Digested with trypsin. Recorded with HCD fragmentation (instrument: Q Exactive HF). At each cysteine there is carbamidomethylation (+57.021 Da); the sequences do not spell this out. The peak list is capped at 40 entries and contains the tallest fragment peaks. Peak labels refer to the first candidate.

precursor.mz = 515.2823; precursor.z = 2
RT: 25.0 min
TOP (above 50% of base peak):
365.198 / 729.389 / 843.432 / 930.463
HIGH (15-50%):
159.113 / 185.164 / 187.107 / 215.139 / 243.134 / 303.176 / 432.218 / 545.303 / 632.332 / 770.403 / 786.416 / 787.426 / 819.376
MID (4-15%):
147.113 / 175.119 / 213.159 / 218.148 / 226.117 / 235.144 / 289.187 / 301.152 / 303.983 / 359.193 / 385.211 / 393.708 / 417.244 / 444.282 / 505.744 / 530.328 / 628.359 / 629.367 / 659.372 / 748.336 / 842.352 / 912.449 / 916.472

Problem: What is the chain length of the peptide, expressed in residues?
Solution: A total of 9 residues.

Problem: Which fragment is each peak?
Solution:
  147.113 y1
  215.139 a2
  218.148 y2
  243.134 b2
  289.187 y3
  385.211 y7-H2O(2+)
  417.244 y4
  530.328 y5
  659.372 y6
  770.403 y7-NH3
  787.426 y7
  916.472 y8

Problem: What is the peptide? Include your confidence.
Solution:
* IEQELQAAK, near certain, 99%
Probably mixed in: VSGGPSLEQR (2+, m/z 515.27): y1 175.119, b2 187.107, b4 301.152, y2 303.176, y3 432.218, y4 545.303, y5 632.332, y6 729.389, y8 843.432, y9 930.463